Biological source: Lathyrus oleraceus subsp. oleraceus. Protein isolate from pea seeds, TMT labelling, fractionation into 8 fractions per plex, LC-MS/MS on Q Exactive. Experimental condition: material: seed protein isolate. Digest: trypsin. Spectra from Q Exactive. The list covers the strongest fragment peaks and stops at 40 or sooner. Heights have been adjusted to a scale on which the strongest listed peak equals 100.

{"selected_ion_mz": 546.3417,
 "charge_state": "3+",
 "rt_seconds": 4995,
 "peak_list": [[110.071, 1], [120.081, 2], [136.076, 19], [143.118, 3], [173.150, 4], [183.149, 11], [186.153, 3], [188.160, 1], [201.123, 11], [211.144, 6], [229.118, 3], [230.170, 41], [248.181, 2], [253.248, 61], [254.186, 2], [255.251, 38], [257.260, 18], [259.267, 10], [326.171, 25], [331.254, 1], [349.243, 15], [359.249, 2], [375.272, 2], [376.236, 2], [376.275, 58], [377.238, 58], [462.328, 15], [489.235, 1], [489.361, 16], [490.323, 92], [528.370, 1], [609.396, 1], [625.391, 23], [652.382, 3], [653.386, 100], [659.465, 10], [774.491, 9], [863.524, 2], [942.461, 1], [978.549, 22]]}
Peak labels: 120.081 is immonium F, 136.076 is immonium Y, 183.149 is int. PL-28, 201.123 is int. LD-28, 211.144 is int. PL, 229.118 is int. LD, 230.170 is whole tag, 326.171 is int. PLD, 349.243 is a_1, 359.249 is y_1-17, 376.275 is y_1, 377.238 is b_1, 462.328 is a_2, 489.235 is int. YPLD, 489.361 is y_2, 490.323 is b_2, 528.370 is y_3-18, 625.391 is a_3, 653.386 is b_3, 659.465 is y_4, 774.491 is y_5, 863.524 is b_5, 978.549 is b_6
Potential peptides:
1) [TMT6plex]-FLYPLDIGIK[TMT6plex] [almost certain]
Modified residues: a TMT 6/10/11-plex tag on the N-terminus and a TMT 6/10/11-plex tag on K10
Calculated mass: 1636.0006 Da
Error: +1.7 ppm